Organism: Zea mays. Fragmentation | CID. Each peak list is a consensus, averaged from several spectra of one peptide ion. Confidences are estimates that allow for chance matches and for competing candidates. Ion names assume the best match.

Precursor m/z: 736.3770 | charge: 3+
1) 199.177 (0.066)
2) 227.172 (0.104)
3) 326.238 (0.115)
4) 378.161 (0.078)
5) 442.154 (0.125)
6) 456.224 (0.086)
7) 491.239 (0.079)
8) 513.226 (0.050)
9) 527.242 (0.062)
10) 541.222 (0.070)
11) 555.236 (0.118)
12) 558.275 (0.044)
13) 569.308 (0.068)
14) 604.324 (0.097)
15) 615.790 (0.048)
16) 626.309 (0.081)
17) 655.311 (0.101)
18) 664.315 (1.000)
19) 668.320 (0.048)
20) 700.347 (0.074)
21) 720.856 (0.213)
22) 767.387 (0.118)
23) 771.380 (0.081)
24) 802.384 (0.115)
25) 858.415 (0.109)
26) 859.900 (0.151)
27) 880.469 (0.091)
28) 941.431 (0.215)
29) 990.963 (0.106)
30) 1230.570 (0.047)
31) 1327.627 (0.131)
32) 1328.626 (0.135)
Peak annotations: 199.177 = a2, 227.172 = b2, 326.238 = b3, 378.161 = VYD internal, 442.154 = YDY internal, 456.224 = y4, 491.239 = LVYD internal, 541.222 = VYDY internal, 555.236 = YDYL internal, 558.275 = y11++, 569.308 = y5, 604.324 = b5, 615.790 = y12++, 655.311 = y13-H2O++, 664.315 = y13++, 700.347 = y6, 720.856 = y14++, 767.387 = b6, 771.380 = y7, 802.384 = y15++, 858.415 = y8, 859.900 = y16++, 880.469 = b7, 941.431 = y17++, 990.963 = y18++, 1230.570 = y12, 1327.627 = y13, 1328.626 = y13 isotope
What it could be: {"LLVYDYLPN(+0.98)GSLSAMLHGSR": "confident, 99%"}
Modified residues: deamidation on N9
Elemental formula: C99H155N25O30S
Bond coverage: 13 of 19
Order taken from the database: G10-L12, H17-R20